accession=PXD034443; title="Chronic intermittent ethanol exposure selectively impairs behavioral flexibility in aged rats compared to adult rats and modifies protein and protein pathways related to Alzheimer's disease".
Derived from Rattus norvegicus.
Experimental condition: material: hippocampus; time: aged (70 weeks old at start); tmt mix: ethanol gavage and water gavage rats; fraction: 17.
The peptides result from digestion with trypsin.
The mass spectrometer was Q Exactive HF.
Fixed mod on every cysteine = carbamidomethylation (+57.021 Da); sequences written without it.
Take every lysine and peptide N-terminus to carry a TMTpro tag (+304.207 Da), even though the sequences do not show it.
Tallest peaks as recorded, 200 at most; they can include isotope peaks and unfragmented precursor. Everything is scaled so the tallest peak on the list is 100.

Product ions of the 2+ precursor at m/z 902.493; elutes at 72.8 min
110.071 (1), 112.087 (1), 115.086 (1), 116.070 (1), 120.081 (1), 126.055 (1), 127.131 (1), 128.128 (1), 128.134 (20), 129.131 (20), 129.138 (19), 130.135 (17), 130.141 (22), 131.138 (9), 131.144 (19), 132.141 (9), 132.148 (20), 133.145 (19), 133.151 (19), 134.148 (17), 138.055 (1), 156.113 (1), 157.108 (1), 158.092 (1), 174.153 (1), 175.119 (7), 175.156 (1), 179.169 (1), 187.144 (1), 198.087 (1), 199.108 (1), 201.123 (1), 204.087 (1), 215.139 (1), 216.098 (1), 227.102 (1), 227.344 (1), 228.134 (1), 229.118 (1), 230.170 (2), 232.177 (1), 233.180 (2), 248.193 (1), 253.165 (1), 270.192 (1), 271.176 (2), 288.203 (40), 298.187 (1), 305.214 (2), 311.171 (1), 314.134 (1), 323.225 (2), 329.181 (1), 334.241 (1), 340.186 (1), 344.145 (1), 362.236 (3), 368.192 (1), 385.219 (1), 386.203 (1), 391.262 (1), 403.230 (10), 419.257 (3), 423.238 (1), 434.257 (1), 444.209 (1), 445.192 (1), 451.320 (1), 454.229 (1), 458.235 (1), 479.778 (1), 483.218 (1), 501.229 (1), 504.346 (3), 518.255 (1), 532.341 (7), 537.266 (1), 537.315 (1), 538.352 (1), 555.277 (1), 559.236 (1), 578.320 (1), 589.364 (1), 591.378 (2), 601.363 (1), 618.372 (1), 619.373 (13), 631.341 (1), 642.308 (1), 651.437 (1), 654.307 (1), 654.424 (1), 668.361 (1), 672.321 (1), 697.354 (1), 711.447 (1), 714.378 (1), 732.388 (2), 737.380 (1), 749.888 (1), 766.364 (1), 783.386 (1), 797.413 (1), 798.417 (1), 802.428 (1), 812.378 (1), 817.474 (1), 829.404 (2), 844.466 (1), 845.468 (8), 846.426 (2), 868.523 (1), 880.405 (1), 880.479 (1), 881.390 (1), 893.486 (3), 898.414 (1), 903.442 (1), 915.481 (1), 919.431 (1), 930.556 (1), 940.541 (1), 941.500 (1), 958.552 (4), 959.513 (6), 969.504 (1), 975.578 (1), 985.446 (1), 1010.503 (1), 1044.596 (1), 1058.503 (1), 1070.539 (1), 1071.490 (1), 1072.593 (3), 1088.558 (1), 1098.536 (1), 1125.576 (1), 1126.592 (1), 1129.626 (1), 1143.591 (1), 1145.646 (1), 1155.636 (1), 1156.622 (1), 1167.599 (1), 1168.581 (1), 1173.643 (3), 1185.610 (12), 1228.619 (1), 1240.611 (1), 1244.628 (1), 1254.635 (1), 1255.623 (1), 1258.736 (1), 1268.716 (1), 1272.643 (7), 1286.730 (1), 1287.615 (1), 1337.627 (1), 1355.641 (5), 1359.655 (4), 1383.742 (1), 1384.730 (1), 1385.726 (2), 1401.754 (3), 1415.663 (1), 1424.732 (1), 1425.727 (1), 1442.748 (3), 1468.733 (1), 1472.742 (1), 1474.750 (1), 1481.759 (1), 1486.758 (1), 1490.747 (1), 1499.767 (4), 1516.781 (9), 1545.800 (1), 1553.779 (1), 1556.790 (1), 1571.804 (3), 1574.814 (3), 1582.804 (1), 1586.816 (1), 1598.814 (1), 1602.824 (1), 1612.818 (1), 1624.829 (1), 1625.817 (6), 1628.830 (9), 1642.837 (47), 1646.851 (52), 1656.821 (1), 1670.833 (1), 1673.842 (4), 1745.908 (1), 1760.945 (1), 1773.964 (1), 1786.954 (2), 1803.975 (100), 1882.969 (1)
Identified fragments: Imm-R-NH3 = 112.09 | reporter ion = 127.13 | reporter ion = 128.13 | reporter ion = 128.13 | reporter ion = 129.13 | reporter ion = 129.14 | reporter ion = 130.14 | reporter ion = 130.14 | reporter ion = 131.14 | reporter ion = 131.14 | reporter ion = 132.14 | reporter ion = 132.15 | reporter ion = 133.15 | reporter ion = 133.15 | reporter ion = 134.15 | y1-H2O = 157.11 | y1-NH3 = 158.09 | y1 = 175.12 | y2-H2O = 270.19 | y2-NH3 = 271.18 | y2 = 288.20 | tag ion = 305.21 | int INT-H2O = 311.17 | int SPE = 314.13 | int INT = 329.18 | a1 = 334.24 | int PEI = 340.19 | int LDD = 344.15 | b1 = 362.24 | y3-H2O = 385.22 | y3-NH3 = 386.20 | a2 = 391.26 | y3 = 403.23 | b2 = 419.26 | int NTLD = 444.21 | int TLDD = 445.19 | int PEIN = 454.23 | y4-NH3 = 501.23 | a3 = 504.35 | y4 = 518.26 | b3 = 532.34 | int PEINT = 555.28 | a4 = 591.38 | b4-H2O = 601.36 | b4 = 619.37 | y5 = 631.34 | int PEINTL = 668.36 | y6-H2O = 714.38 | y6 = 732.39 | a6 = 817.47 | y7-NH3 = 829.40 | b6 = 845.47 | y7 = 846.43 | precursor-H2O²⁺ = 893.49 | a7 = 930.56 | b7-H2O = 940.54 | y8-H2O = 941.50 | b7 = 958.55 | y8 = 959.51 | a8 = 1044.60 | y9-H2O = 1070.54 | b8 = 1072.59 | y9 = 1088.56 | a9 = 1145.65 | b9-H2O = 1155.64 | b9-NH3 = 1156.62 | y10-H2O = 1167.60 | y10-NH3 = 1168.58 | b9 = 1173.64 | y10 = 1185.61 | y11-H2O = 1254.64 | a10 = 1258.74 | b10-H2O = 1268.72 | y11 = 1272.64 | b10 = 1286.73 | b11-H2O = 1383.74 | b11-NH3 = 1384.73 | y12 = 1385.73 | b11 = 1401.75 | y13-H2O = 1424.73 | y13-NH3 = 1425.73 | y13 = 1442.75 | b12 = 1516.78 | precursor = 1803.98
Best match: GGLSPEINTLDDIR
Confidence: confident, 99%
Runners-up: none close
Theoretical neutral mass: 1802.9699 Da
Intensity explained: 72%
Bonds covered: 13 of 13
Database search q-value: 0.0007
Protein: Protein phosphatase 3 catalytic subunit alpha (Ppp3ca, P63329)
Residues: 200-213
Neutral mass: 1802.971 Da
Cleavage: one end was not made by the enzyme